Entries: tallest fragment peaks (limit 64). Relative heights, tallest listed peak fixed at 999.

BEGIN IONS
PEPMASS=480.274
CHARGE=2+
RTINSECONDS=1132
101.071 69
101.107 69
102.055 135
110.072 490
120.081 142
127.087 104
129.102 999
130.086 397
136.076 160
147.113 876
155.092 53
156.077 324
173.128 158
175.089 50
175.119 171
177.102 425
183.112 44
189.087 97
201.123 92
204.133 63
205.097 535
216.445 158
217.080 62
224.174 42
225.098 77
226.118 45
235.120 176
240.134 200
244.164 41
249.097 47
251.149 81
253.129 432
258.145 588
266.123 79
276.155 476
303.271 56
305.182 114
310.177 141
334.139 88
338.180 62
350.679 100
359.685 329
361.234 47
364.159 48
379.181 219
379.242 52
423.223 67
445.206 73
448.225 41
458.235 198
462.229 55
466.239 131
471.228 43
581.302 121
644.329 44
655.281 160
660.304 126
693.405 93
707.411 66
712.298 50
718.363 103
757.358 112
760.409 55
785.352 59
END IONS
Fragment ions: 156.077 [y1], 253.129 [y2], 581.302 [y5], 718.363 [y6], 359.685 [y6++], 379.242 [b3], 707.411 [b6], 235.120 [y2-H2O], 364.159 [y3-NH3], 350.679 [y6-H2O++], 224.174 [b2-H2O], 361.234 [b3-H2O], 101.107 [a1], 338.180 [internal LHS], 466.239 [internal HSLQ], 101.071 [Imm-Q], 110.072 [Imm-H]
Top hit: KLHSLQPH
Estimated confidence: highly likely
Mods: none
Molecular formula: C43H70N14O11
From protein: Cytoplasmic dynein 1 heavy chain 1 (DYNC1H1, Q14204)
Organism: Homo sapiens
Measured neutral mass: 958.533 Da
Specificity: one end was not made by the enzyme
Order taken from the database: K1-L2, S4-Q6

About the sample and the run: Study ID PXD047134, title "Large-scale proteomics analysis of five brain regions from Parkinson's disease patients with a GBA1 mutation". The origin of the sample is Homo sapiens. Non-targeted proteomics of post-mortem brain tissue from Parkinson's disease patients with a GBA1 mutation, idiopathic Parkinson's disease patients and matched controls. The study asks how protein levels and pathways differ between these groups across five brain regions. Experimental condition: material: brain tissue; clinical group: idiopathic Parkinson's disease. The proteins underwent trypsin digestion. MS2 spectra: HCD, acquired on Q Exactive HF.